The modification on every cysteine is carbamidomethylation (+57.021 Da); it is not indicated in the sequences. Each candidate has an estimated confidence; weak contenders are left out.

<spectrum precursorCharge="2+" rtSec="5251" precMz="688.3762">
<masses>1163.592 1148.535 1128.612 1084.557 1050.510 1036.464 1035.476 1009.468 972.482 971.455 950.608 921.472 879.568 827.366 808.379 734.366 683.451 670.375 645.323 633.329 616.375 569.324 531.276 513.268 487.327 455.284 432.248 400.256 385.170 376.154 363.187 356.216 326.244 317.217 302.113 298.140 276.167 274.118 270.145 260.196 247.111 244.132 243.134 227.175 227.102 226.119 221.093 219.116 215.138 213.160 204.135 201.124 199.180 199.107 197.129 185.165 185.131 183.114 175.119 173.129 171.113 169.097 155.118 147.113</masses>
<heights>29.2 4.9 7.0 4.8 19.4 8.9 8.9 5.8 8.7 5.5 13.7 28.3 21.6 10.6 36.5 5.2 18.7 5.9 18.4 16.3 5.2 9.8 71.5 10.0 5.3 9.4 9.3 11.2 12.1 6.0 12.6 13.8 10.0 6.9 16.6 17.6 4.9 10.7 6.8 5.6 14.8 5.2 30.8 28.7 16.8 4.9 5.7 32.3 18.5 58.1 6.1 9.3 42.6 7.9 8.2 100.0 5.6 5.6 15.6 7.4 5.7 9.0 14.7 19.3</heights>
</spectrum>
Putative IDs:
1. VILEIYNPATDK 0.99
Error: -1.2 ppm
Protein match: Bacterial HORMA domain-containing protein (Rmet_2341, Q1LKV8)
Location: 112-123
Organism: Cupriavidus metallidurans
Order taken from the database: V1-I2, P8-A9, T10-D11
Interpreted peaks: 147.11 is y1+ | 169.10 is int. PA | 185.17 is a2+ | 199.18 is int. IL-CO | 213.16 is b2+ | 215.14 is int. LE-CO | 227.18 is int. IL | 243.13 is int. LE | 244.13 is y2-H2O+ | 270.15 is int. PAT | 326.24 is b3+ | 356.22 is int. ILE | 363.19 is y3+ | 385.17 is int. PATD | 455.28 is b4+ | 513.27 is y5-H2O+ | 531.28 is y5+ | 645.32 is y6+ | 808.38 is y7+ | 921.47 is y8+ | 1050.51 is y9+ | 1163.59 is y10+

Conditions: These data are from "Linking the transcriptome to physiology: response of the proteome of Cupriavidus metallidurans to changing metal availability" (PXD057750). Derived from Cupriavidus metallidurans CH34. The sample: medium: Tris-buffered mineral salt medium with sodium gluconate. The protease here was trypsin. Acquired on Orbitrap Exploris 480 with HCD.